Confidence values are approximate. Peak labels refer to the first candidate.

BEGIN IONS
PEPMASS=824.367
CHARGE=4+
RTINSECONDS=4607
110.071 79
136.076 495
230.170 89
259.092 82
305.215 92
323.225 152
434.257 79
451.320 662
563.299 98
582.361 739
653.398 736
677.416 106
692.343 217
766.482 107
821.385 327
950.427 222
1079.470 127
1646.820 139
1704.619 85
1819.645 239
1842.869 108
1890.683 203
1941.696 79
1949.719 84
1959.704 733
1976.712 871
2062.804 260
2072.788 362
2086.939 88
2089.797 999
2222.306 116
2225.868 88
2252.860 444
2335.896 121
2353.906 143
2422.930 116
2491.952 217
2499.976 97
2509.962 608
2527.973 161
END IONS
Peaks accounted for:
451.320 y1 +K(+304.21)
582.361 y2 +M
653.398 y3 +A
766.482 y4 +L
1842.869 y14
2086.939 y16 +DE
434.257 b1 +(+304.21)-E
563.299 b2 +E
692.343 b3 +E
821.385 b4 +E
950.427 b5 +E
1079.470 b6 +E
1704.619 b11
1819.645 b12 +D
1890.683 b13 +A
1959.704 b14-18
2072.788 b15-18
259.092 int EE
136.076 imm(Y)
305.215 intact tag
Match: (+304.21)-EEEEEEEDEDDDASLYTSSLAMK(+304.21) and a sodium ion in place of a proton (+21.982 Da), position not fixed by the fragments
Estimated confidence: strong, 90%
Could also be: none found
Source protein: Phosphatase and actin regulator 1 (Phactr1, P62024); Location: 395-417; Neutral mass: 3293.439 Da

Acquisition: Sample source (organism): Rattus norvegicus. The sample: material: hippocampus; time: aged (70 weeks old at start); tmt mix: ethanol gavage and water gavage rats; fraction: 5. Digested with trypsin. Recorded on Q Exactive HF.